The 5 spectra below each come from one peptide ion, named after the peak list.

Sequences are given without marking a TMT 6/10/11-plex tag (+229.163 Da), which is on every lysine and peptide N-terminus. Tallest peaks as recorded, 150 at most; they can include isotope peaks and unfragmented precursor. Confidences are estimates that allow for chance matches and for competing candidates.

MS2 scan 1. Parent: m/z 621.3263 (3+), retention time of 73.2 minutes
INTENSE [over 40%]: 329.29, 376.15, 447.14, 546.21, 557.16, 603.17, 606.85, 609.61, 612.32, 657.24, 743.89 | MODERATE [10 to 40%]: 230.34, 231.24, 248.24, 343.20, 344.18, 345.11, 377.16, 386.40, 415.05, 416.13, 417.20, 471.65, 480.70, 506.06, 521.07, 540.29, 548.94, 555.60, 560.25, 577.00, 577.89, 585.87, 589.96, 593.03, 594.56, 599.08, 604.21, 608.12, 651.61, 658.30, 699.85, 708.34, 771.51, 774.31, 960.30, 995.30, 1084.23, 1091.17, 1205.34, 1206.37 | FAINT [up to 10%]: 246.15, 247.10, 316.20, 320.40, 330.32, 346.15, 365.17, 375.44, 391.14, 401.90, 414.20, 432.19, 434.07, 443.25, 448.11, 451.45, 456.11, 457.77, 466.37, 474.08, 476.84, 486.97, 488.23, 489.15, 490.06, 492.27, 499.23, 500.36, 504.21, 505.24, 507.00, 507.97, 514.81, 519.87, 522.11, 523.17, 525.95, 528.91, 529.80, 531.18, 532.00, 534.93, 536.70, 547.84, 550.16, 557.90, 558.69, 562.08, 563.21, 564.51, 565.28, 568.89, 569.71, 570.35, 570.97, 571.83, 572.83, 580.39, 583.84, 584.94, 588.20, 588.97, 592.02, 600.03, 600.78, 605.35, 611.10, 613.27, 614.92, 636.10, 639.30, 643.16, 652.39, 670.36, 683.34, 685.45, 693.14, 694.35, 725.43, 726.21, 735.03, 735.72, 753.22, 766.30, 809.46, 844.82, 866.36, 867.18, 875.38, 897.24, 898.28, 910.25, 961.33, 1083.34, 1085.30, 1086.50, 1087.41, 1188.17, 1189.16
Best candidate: GGNNDSWMNPLAK (confident)
Modified residues: only the fixed ones
Precursor mass error: +0.7 ppm
Cleavages seen: 8 of 12
Explained peaks:
mz,ion
329.29,y4++
344.18,b2+ or b5++
376.15,y1+
377.16,y1+ 13C
447.14,y2+
448.11,y2+ 13C
471.65,b7-H2O++
480.70,b7++
546.21,b8++
560.25,y3+
588.20,y8++
603.17,b9++
639.30,y4-H2O+
651.61,b10++
657.24,y4+
658.30,y4+ 13C
708.34,b11++
743.89,b12++
771.51,y5+
774.31,b6+
960.30,b7+
961.33,b7+ 13C
1205.34,b9+
1206.37,b9+ 13C

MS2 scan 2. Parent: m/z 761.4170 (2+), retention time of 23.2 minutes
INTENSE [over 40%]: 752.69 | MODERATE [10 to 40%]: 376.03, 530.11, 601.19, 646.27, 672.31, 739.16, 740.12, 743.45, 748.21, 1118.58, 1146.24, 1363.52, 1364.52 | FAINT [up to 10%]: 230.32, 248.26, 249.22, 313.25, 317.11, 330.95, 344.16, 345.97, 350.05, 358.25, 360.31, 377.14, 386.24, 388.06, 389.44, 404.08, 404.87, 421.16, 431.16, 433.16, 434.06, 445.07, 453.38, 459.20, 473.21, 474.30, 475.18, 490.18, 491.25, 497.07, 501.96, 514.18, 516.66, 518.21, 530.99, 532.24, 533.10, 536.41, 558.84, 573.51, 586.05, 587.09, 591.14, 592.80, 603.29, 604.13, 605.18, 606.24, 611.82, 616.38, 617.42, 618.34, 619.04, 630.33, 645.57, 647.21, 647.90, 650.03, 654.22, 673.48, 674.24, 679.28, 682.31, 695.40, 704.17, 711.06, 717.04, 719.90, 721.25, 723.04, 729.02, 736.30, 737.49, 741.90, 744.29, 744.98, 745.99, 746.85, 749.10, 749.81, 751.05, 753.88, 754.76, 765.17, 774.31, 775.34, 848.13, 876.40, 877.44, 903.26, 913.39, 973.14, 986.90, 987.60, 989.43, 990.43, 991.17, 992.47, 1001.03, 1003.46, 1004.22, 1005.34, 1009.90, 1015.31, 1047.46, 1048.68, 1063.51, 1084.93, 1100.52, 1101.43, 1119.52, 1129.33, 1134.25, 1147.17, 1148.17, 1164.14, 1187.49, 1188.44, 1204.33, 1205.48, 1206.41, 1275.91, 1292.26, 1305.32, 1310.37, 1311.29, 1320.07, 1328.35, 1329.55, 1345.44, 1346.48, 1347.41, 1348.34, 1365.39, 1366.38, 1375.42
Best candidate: SSNTEQNGVK (confident)
Modified residues: only the fixed ones
Precursor mass error: -0.4 ppm
Cleavages seen: 8 of 9
Explained peaks:
mz,ion
317.11,b1+
376.03,a2+ or y1+
404.08,b2+
475.18,y2+
514.18,y3-H2O+
518.21,b3+
532.24,y3+
533.10,y3+ 13C
601.19,b4-H2O+
603.29,y9++
619.04,b4+
646.27,y4+
647.21,y4+ 13C
748.21,b5+
749.10,b5+ 13C
752.69,precursor-H2O++
774.31,y5+
775.34,y5+ 13C
876.40,b6+
877.44,b6+ 13C
990.43,b7+
1047.46,b8+
1101.43,y8-NH3+
1118.58,y8+
1119.52,y8+ 13C
1129.33,b9-NH3+
1205.48,y9+
1206.41,y9+ 13C

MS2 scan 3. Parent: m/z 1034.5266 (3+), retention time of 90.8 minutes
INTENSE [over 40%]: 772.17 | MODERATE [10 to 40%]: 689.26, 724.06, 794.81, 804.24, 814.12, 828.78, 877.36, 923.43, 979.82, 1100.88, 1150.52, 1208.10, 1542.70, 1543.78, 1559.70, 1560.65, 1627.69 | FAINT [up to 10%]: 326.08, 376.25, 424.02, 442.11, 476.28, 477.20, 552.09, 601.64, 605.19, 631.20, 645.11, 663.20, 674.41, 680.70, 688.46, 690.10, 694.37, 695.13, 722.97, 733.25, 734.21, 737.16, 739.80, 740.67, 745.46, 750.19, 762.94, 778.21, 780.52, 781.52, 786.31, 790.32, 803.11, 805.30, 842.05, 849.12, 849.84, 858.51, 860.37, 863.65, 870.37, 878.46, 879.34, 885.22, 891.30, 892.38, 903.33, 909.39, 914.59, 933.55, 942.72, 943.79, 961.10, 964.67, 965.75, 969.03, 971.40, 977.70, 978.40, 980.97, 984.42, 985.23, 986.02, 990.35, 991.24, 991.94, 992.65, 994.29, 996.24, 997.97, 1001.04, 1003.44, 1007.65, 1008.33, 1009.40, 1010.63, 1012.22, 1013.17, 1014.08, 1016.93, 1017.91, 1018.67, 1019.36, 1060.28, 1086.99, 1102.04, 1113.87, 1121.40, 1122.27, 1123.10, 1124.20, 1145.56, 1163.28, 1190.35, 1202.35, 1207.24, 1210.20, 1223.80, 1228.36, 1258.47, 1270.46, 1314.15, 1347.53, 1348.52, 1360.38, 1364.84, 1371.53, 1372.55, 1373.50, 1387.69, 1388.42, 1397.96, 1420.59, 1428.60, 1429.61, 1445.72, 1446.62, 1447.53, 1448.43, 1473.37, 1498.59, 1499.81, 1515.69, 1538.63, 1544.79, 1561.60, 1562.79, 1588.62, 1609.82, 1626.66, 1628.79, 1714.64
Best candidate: FEEVEEEPEVIPGPPSESPGM[Oxidation]LTK (confident)
Modified residues: oxidation on M21
Precursor mass error: +0.4 ppm
Cleavages seen: 9 of 23
Explained peaks:
mz,ion
477.20,y2+
695.13,y11++
734.21,b4+
762.94,y13-H2O++
772.17,y13++
828.78,b12++ or y14++
891.30,y6+
892.38,y6+ 13C
933.55,y16-H2O++
978.40,y7+
991.24,y17++
1121.40,b7+
1122.27,b7+ 13C
1145.56,b19-H2O++
1347.53,b9+
1348.52,b9+ 13C
1371.53,y11-NH3+
1446.62,b10+
1447.53,b10+ 13C
1542.70,y13+
1543.78,y13+ 13C
1559.70,b11+
1560.65,b11+ 13C

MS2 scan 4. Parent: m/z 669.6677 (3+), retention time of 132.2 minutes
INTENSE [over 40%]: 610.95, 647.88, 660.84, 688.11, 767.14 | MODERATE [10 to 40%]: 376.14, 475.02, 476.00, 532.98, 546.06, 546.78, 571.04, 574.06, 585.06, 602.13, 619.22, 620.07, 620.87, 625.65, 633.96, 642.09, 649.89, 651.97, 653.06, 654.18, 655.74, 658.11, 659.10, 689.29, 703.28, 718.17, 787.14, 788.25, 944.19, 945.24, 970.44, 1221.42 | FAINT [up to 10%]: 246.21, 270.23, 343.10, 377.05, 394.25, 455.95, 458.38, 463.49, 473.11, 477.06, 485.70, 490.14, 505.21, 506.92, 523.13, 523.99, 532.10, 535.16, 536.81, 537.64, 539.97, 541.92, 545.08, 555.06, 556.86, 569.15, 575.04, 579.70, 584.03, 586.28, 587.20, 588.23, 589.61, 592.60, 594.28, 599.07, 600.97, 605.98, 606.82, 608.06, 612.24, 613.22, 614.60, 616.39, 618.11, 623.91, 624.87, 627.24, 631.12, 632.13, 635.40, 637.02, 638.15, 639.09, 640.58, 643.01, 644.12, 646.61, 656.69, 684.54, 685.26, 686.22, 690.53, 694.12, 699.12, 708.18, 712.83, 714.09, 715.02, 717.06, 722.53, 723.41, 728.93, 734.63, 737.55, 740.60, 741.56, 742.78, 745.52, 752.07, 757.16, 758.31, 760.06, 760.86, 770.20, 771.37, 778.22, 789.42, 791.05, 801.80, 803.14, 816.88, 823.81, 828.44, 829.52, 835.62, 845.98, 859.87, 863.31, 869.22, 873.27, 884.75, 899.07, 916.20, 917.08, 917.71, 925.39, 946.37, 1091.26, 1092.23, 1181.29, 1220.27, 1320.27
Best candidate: ELIEDDFEVNVNDAR (probable)
Modified residues: only the fixed ones
Precursor mass error: +0.9 ppm
Cleavages seen: 7 of 14
Explained peaks:
mz,ion
394.25,y7++
475.02,y4+
546.06,b7++
574.06,y5+
585.06,b3+
610.95,b8++
688.11,y6+
767.14,b11++
787.14,y7+
944.19,b6+
1091.26,b7+
1220.27,b8+

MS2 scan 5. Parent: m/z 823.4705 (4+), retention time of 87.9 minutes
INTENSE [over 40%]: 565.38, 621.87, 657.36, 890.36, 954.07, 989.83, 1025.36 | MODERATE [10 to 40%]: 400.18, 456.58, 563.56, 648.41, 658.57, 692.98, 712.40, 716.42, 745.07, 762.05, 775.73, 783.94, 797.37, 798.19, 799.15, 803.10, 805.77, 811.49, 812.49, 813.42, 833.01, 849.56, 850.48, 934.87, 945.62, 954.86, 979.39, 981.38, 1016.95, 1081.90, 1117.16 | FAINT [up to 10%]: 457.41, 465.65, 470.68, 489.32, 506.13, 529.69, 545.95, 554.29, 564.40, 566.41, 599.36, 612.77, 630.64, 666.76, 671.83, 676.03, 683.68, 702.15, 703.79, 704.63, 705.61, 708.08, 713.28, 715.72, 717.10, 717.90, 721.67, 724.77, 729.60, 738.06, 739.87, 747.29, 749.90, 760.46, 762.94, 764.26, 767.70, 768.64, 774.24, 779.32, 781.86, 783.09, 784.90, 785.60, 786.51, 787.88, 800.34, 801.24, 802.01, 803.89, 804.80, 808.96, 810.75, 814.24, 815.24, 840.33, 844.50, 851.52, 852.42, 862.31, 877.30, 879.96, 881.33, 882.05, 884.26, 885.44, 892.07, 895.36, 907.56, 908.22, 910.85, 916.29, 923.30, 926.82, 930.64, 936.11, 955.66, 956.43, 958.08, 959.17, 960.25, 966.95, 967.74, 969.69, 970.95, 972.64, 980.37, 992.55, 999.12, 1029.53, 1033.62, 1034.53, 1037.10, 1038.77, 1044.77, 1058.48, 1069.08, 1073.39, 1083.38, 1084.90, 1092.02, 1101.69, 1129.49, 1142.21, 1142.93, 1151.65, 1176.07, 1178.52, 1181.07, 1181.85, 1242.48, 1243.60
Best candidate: QTASVTLQAIAAQNAAVQAVNAHSNILK (confident)
Modified residues: only the fixed ones
Precursor mass error: +0.5 ppm
Cleavages seen: 13 of 27
Explained peaks:
mz,ion
489.32,y2+
563.56,y8++
565.38,b9++
621.87,b10++
657.36,b11++
712.40,y11++
716.42,y4+ or b5+
762.05,y12++
797.37,y13++
833.01,y14++
849.56,b15++
885.44,b16++
890.36,y15++
930.64,b7+
934.87,b17++
954.07,y16++
989.83,y17++
1025.36,y18++
1081.90,y19++
1117.16,y20++

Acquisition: The sample under study is from Homo sapiens. Sample conditions: strain: WM3918; material: melanoma cells; genotype: CRKL overexpression; extract: anti-V5 immunoprecipitation; multiplexed groups: V5-tagged CRKL bait (6 replicates) and untagged CRKL control (5 replicates). Protease for the digest: trypsin. Instrument: Orbitrap Fusion Lumos, CID. MS2 resolution: low (0.5 m/z tolerance).